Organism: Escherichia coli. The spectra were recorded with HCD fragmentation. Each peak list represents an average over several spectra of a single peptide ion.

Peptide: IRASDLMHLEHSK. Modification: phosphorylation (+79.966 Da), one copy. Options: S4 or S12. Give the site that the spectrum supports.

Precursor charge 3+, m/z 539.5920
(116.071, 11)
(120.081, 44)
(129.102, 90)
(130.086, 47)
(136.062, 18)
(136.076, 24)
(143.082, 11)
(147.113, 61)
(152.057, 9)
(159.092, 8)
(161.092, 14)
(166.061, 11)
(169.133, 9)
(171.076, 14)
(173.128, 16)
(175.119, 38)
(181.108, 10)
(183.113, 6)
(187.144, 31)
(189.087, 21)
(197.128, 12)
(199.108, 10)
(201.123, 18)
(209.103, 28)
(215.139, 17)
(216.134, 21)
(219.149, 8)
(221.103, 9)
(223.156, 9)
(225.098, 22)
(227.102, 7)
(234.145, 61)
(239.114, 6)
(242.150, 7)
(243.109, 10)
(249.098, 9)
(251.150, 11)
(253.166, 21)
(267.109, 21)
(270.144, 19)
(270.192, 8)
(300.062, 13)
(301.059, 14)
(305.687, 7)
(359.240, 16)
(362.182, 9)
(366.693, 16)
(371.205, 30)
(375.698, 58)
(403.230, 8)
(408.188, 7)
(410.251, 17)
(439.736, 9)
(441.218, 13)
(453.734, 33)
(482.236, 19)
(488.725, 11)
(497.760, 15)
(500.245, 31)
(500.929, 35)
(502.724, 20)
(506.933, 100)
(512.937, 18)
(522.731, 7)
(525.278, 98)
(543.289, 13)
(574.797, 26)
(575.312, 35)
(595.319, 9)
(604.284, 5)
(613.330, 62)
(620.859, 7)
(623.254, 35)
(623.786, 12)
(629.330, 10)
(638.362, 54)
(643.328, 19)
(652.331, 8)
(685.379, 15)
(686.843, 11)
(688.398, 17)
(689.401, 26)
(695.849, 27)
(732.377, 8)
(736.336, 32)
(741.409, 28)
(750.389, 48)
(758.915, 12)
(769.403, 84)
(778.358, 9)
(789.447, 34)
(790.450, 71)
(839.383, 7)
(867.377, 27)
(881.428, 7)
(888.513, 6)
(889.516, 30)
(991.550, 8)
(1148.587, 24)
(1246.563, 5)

Position of the modification: S4. Written out: IRAS[Phospho]DLMHLEHSK. S4 fits y2 at 234.145, y6(2+) at 375.698 and y5 at 613.330; the alternative, S12, fails to.

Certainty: 0.99
Peak assignments: {"y1 +K": 147.113, "y2 +S": 234.145, "y3 +H": 371.205, "y4 +E": 500.245, "y5 +L": 613.330, "y6 +H": 750.389, "y6(2+)": 375.698, "y7 +M": 881.428, "y7(2+)": 441.218, "y8(2+) +L": 497.760, "b2 +IR": 270.192, "b5 +AS[Phospho]D": 623.254, "b6 +L": 736.336, "b7 +M": 867.377, "b8(2+) +H": 502.724, "b10 +LE": 1246.563, "b10(2+)": 623.786, "y1-H2O": 129.102, "y1-NH3": 130.086, "y2-H2O": 216.134, "y4-H2O": 482.236, "y5-H2O": 595.319, "y6-H2O": 732.377, "y6-H2O(2+)": 366.693, "b2-NH3": 253.166, "b4-H3PO4": 410.251, "b5-H3PO4": 525.278, "b6-H3PO4": 638.362, "b7-H3PO4": 769.403, "b8-H3PO4(2+)": 453.734, "b10-H3PO4": 1148.587, "b10-H3PO4(2+)": 574.797, "b11-H3PO4(2+)": 643.328, "b12-H3PO4(2+)": 686.843, "a7": 839.383, "precursor-H3PO4(3+)": 506.933, "int(HL-CO)": 223.156, "int(HS)": 225.098, "int(EH-CO)": 239.114, "int(EH-H2O)": 249.098, "int(HL)": 251.150, "int(EH)": 267.109}